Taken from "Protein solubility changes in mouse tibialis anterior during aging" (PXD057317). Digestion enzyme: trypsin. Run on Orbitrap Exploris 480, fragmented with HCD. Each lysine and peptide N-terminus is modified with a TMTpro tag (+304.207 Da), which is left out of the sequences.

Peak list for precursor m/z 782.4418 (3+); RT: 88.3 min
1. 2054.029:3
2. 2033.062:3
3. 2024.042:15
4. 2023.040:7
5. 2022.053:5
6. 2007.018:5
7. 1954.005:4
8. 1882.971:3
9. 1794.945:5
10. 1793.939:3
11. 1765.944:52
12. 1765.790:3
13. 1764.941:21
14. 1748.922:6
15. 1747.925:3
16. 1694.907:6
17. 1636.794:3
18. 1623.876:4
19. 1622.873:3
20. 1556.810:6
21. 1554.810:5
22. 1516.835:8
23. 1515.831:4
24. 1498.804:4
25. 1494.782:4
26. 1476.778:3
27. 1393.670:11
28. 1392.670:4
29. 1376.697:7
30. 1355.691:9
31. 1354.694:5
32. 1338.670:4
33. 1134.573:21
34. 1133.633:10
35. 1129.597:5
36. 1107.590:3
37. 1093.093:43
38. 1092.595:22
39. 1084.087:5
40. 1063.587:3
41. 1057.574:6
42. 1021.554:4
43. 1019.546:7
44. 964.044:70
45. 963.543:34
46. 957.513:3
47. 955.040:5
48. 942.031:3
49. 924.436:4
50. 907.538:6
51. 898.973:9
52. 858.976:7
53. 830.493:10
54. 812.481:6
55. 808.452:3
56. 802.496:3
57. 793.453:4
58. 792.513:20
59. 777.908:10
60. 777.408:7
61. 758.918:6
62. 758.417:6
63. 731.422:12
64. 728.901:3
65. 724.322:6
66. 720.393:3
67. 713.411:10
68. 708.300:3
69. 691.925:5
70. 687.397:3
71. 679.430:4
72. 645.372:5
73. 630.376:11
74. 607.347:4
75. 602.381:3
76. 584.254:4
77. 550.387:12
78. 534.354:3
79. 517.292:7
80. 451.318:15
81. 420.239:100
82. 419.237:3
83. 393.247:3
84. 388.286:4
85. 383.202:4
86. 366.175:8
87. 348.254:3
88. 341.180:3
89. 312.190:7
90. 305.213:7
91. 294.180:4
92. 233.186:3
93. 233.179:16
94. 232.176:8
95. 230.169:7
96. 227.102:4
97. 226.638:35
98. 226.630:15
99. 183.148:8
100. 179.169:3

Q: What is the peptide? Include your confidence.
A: DPITVPERPEDLEVK [high, 99%]

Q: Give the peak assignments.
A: b1 = 420.239, y14++ 13C = 964.044, y14++ = 963.543, y4 = 792.513, y1 = 451.318, y2 = 550.387, b4 = 731.422, b3 = 630.376, b11++ 13C = 777.908, y7 = 1133.633, b4-H2O = 713.411, b5 = 830.493, intact tag = 305.213, b2 = 517.292, b11++ = 777.408, PIT internal = 312.190, y6-NH3 = 1019.546, PERPED internal = 724.322, b5-H2O = 812.481, y10++ 13C = 758.918, y5 = 907.538, y10++ = 758.417, y8++ = 645.372, y10-NH3 = 1498.804, PER internal = 383.202, PEDLE internal = 584.254, y10 = 1515.831, PIT-H2O internal = 294.180, y3 = 679.430, a5 = 802.496, a3 = 602.381

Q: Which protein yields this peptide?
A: Titin (Ttn, A2ASS6), residues 18501 to 18515.

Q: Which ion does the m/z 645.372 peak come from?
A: m/z: 645.372 | Ion: y8++ | Description: the last 8 residues (RPEDLEVK), charge 2+

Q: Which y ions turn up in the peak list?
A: y1, y2, y3, y4, y5, y7, y8, y10 and y14.

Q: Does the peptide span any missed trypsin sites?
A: Missed cleavages: none.